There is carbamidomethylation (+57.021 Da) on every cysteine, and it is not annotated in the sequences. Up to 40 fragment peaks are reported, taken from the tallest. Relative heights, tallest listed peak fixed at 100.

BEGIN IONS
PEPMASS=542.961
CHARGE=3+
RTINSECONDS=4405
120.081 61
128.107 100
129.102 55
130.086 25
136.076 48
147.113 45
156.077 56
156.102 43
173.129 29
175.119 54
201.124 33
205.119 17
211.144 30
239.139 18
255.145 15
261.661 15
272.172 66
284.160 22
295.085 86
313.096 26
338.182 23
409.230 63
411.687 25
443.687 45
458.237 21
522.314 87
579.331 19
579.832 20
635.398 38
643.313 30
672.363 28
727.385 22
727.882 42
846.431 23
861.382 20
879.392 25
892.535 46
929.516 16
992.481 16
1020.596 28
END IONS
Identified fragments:
a1: 128.107
b1: 156.102
int(SL-CO): 173.129
y1: 175.119
int(SL): 201.124
y3++: 205.119
y2-NH3: 255.145
y4++: 261.661
y2: 272.172
b2: 284.160
y3: 409.230
y4: 522.314
y10++: 579.331
y10++ isotope: 579.832
y5: 635.398
y12++: 672.363
y13-H2O++: 727.385
y13-NH3++: 727.882
b8-H2O: 861.382
b8: 879.392
y8: 892.535
b9: 992.481
y9: 1020.596
Putative peptide: [+42.0106]-LQGEHQGSLIIHPR
Posterior probability: 90%
Runners-up: none
Modifications: acetylation on the N-terminus | Molecular formula: C71H115N23O21 | Monoisotopic mass: 1625.8638 Da | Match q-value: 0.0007 | Source protein: Protein-tyrosine kinase 2-beta (PTK2B, Q14289) | Location: 354-367 | Residues the ladder does not order: G3-E4, G7-S8

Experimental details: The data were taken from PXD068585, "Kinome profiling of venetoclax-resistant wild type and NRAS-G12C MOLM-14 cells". Organism: Homo sapiens. The study asks how acute myeloid leukemia cells become resistant to venetoclax and gilteritinib, with RAS pathway stimulation as the suspected cause. Kinome profiling by multiplexed kinase inhibitor bead enrichment compared MOLM-14 cells with wild type or G12C-mutant NRAS, either treatment-naive or venetoclax resistant. The sample: strain: MOLM-14; material: cells; genotype: NRAS G12C; extract: multiplexed kinase inhibitor bead enrichment. Digestion: trypsin. Mass spectrometer: Q Exactive HF. Fragmentation method: HCD.